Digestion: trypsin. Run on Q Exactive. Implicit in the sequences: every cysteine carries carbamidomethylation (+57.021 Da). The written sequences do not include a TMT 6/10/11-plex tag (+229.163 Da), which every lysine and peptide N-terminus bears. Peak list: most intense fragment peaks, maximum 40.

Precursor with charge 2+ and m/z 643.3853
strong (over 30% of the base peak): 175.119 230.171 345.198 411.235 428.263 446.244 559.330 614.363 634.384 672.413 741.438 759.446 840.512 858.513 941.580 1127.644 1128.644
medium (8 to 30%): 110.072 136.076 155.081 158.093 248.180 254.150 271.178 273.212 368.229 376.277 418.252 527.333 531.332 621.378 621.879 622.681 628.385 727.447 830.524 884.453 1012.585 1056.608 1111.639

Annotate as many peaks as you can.
175.119 (y1), 428.263 (y4), 527.333 (y5), 614.363 (y6), 727.447 (y7), 941.580 (y9), 345.198 (b1), 446.244 (b2), 559.330 (b3), 672.413 (b4), 759.446 (b5), 858.513 (b6), 1012.585 (b8), 158.093 (y1-NH3), 411.235 (y4-NH3), 741.438 (b5-H2O), 840.512 (b6-H2O), 418.252 (a2), 531.332 (a3), 830.524 (a6), 634.384 (precursor-H2O++), 155.081 (internal PG), 254.150 (internal VPG), 230.171 (tag ion)

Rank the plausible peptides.
#1 DTLLSVPGVR	confident

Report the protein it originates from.
Probable proton-coupled zinc antiporter SLC30A3 (Slc30a3, P97441), residues 307 to 316.